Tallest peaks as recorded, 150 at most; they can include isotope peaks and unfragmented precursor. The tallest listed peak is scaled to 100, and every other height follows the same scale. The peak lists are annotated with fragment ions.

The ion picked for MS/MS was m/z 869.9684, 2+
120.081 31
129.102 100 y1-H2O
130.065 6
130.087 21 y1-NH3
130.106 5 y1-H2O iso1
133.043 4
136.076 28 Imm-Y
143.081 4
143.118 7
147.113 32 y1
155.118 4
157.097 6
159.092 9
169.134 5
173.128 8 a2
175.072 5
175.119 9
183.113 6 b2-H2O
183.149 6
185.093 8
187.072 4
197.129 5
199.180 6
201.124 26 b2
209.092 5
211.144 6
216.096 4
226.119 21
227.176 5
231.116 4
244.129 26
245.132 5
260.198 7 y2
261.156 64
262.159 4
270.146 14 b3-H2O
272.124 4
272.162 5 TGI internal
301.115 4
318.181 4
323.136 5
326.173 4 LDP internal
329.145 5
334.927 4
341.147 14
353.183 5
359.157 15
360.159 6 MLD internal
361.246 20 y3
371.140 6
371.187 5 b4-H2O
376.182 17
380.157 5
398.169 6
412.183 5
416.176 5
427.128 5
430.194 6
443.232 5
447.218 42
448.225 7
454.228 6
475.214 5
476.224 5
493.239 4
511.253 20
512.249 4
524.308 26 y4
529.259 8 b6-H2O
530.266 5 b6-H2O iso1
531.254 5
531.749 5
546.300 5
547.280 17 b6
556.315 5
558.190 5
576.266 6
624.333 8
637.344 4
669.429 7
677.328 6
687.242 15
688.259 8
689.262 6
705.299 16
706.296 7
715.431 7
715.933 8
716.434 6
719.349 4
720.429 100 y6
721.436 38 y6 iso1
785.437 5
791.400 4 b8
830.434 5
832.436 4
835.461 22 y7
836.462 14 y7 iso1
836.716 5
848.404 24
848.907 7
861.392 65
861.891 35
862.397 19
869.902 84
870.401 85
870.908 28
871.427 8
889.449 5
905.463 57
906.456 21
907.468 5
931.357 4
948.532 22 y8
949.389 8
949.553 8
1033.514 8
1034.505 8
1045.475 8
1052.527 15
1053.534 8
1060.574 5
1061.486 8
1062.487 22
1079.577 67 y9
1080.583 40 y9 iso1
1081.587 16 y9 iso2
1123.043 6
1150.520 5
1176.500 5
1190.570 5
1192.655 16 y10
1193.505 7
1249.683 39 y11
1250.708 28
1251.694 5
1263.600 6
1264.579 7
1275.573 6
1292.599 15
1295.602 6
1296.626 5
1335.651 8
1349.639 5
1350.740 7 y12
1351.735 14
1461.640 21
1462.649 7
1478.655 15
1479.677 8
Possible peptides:
1. ISSTTGIMLDPVYTIK (99%)
Molecular formula: C78H131N17O25S | Intensity explained: 35% | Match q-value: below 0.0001 | Precursor neutral mass: 1737.922 Da

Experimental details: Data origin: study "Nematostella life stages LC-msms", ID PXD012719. Sample: Nematostella vectensis. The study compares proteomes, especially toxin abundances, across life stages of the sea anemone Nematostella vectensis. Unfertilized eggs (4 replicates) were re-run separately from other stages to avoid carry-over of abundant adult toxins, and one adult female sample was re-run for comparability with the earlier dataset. Protease: trypsin. The instrument in this experiment was Q Exactive; ions were fragmented by HCD.